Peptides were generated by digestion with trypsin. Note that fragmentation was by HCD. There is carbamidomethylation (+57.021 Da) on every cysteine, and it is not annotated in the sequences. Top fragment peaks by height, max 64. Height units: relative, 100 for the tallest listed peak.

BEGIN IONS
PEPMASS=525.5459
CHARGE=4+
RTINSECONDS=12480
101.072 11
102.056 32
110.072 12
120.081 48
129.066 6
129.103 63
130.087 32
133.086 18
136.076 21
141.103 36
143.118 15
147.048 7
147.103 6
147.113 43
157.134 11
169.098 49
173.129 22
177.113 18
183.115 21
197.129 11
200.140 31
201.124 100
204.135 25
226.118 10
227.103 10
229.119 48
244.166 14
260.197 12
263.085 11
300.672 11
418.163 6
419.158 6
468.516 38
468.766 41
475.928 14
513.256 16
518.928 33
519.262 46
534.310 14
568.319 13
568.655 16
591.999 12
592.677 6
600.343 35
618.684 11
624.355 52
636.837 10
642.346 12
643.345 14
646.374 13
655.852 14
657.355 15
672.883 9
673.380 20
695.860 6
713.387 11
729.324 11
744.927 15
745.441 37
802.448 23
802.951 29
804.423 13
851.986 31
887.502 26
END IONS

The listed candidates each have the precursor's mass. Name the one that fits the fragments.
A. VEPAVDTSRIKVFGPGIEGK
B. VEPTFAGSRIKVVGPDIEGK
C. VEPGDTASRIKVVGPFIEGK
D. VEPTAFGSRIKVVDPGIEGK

A
b and y ions that find a matching peak: 14 for A, 6 for B, 6 for C and 8 for D.

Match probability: 0.99
Ion assignments: 147.113 [y1], 204.135 [y2], 600.343 [y6], 300.672 [y6++], 657.355 [y7], 804.423 [y8], 744.927 [y14++], 802.448 [y15++], 851.986 [y16++], 568.319 [y16+++], 887.502 [y17++], 591.999 [y17+++], 624.355 [y18+++], 468.516 [y18++++], 229.119 [b2], 129.103 [y1-H2O], 130.087 [y1-NH3], 713.387 [b13-NH3++], 201.124 [a2], 102.056 [Imm-E], 120.081 [Imm-F], 468.766 [y18++++ iso1], 568.655 [y16+++ iso1], 802.951 [y15++ iso1]